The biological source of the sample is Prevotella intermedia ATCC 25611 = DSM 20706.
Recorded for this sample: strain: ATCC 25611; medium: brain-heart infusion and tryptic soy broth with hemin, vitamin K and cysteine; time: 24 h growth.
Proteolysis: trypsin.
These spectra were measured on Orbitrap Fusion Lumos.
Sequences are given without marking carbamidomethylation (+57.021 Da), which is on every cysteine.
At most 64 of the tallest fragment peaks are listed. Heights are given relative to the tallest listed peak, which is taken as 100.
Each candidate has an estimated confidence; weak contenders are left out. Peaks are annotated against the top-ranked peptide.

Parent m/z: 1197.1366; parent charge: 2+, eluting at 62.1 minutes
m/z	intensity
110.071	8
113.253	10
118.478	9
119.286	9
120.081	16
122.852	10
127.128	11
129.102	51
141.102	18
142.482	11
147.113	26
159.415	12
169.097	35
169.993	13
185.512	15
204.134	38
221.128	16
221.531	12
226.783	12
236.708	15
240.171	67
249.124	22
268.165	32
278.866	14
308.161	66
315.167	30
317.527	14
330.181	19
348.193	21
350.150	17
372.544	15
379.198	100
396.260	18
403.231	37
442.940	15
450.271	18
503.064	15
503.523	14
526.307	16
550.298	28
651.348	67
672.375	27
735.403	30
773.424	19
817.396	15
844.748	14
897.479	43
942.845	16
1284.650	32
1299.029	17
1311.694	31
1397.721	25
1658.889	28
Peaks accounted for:
  147.11 y(1) +K
  204.13 y(2) +G
  403.23 y(4) +AQ
  550.30 y(5) +F
  651.35 y(6) +T
  897.48 y(8) +FV
  1311.69 y(12)
  1658.89 y(15) +FTV
  308.16 b(3) +[Glu->pyro-Glu]-EVP
  379.20 b(4) +A
  735.40 b(7) +VKE
  1284.65 b(12)
  1397.72 b(13) +L
  129.10 y(1)-H2O
  315.17 y(3)-NH3
  141.10 PA-CO internal
  169.10 PA internal
  221.13 FT-CO internal
  249.12 FT internal
  268.17 VPA internal
  330.18 FTV-H2O internal
  348.19 FTV internal
  396.26 PAVK internal
  672.38 PAVKEF internal
  120.08 F immonium
Likeliest peptide: [Glu->pyro-Glu]-EVPAVKEFTVSDLVFVTFAQGK, 70%
Observed mass: 2392.259 Da